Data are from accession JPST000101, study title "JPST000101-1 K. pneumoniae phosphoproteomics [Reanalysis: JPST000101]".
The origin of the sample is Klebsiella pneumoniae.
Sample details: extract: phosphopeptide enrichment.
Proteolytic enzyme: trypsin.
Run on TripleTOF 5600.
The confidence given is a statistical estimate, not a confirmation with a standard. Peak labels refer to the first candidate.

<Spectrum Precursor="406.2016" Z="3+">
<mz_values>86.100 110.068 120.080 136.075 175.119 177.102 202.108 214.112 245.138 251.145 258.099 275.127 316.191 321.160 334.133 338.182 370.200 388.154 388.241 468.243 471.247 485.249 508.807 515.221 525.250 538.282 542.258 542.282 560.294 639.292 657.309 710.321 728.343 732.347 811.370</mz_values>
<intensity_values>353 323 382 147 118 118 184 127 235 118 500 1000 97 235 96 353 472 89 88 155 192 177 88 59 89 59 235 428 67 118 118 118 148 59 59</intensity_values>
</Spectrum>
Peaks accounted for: 275.127 (b2), 370.200 (b3-H2O), 542.282 (y4), 120.080 (imm F), 86.100 (imm L/I), 338.182 (y2), 245.138 (b4++), 321.160 (y2-NH3), 471.247 (b4-H2O), 485.249 (y3), 728.343 (y6), 136.075 (imm Y), 175.119 (y1), 639.292 (y5-H2O), 657.309 (y5), 710.321 (y6-H2O), 525.250 (y4-NH3), 560.294 (b5), 732.347 (b7), 811.370 (y7-H2O)
Possible peptides:
#1 HHITADGFYR (prob. 0.99)
Modifications: none | Chemical formula: C55H77N17O15 | Matched intensity: 68% | Species: Klebsiella pneumoniae | Precursor neutral mass: 1215.583 Da